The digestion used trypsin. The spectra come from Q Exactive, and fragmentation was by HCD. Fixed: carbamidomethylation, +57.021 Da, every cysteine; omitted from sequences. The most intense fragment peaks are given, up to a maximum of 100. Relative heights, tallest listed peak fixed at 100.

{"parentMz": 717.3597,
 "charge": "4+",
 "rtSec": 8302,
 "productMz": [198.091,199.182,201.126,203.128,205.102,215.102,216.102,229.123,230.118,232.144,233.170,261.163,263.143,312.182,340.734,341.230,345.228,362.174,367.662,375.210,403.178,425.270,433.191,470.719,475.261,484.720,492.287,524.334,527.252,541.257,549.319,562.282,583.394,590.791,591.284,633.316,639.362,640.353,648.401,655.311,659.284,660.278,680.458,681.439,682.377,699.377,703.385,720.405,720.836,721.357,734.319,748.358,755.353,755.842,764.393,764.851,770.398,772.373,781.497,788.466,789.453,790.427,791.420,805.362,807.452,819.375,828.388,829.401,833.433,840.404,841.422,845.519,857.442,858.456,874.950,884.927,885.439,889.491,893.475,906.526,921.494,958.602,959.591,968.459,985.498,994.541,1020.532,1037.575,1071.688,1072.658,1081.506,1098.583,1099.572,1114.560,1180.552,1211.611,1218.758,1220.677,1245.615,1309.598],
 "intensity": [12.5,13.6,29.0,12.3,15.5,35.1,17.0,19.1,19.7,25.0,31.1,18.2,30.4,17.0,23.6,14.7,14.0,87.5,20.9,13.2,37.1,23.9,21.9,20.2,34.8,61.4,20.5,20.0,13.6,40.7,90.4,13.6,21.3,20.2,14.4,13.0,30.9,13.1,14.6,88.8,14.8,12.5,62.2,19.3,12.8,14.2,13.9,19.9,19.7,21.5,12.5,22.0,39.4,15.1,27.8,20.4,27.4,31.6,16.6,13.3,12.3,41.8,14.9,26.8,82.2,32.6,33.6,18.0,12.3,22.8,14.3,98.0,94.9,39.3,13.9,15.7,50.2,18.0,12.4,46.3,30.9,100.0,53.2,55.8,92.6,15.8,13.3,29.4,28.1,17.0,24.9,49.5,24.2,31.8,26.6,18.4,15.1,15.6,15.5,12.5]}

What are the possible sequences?
1. DLAHCHAYLVEMSQLLQSMDVLHR | high, 99%

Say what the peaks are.
a2 201.126
b2 229.123
y2 312.182
b6^2 367.662
b7^2 403.178
y3 425.270
b8^2 484.720
y4 524.334
b9^2 541.257
b10^2 590.791
y5 639.362
b11^2 655.311
b12^2 720.836
b6 734.319
b13-H2O^2 755.353
y6 770.398
b7 805.362
b14-H2O^2 819.375
b14^2 828.388
y7-NH3 840.404
y7 857.442
b15^2 884.927
y15^2 893.475
y8-NH3 968.459
y8 985.498
b9 1081.506
y9 1098.583
b10 1180.552
b11 1309.598

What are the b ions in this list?
b2, b6, b7, b8, b9, b10, b11, b12, b14 and b15.

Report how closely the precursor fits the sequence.
+13.0 ppm, based on a calculated m/z of 717.3504.

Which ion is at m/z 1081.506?
The identity of the m/z 1081.506 peak is b9: the first 9 residues (DLAHCHAYL), charge 1+.

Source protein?
Oxysterol-binding protein-related protein 3 (OSBPL3, Q9H4L5), residues 225 to 248.